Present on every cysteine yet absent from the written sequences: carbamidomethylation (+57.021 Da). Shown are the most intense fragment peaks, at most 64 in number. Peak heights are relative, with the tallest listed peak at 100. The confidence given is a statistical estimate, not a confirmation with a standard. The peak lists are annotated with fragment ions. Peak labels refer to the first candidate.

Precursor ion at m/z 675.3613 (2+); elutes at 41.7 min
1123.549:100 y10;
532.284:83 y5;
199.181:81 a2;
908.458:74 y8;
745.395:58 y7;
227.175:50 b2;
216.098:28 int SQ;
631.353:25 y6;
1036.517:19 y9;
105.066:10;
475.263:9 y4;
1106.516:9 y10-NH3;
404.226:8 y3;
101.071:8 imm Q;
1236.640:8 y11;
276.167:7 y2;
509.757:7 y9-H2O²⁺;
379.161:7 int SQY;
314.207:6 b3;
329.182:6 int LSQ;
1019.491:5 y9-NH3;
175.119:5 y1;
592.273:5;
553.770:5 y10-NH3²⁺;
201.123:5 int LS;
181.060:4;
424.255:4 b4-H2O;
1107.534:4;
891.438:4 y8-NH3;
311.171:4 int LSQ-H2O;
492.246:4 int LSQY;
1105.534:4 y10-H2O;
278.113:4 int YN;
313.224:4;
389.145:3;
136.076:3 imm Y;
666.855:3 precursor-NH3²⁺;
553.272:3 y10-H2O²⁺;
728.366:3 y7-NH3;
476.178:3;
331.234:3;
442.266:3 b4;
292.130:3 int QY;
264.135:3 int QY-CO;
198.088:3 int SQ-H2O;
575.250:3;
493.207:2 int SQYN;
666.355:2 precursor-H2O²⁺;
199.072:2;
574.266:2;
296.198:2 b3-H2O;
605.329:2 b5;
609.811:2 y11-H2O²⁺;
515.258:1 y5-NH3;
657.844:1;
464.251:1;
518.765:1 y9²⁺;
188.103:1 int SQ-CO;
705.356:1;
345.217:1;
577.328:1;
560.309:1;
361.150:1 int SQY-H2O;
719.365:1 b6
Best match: ILSQYNVGAQTR [0.99]
Modifications: none | Chemical formula: C58H96N18O19 | Backbone bonds with an ion: 11 of 11 | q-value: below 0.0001 | Observed mass: 1348.708 Da | Stretches of unproven order: none

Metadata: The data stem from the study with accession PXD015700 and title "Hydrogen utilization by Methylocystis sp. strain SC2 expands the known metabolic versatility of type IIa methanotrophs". Species sampled: Methylocystis hydrogenophila. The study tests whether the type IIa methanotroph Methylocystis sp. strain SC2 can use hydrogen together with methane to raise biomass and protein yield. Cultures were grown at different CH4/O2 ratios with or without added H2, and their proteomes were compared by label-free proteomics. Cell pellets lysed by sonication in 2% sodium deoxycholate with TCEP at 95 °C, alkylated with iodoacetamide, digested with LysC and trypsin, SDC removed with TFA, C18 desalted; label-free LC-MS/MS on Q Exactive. Recorded for this sample: strain: SC2; material: cells. The proteins underwent trypsin digestion. For these measurements the instrument was Q Exactive.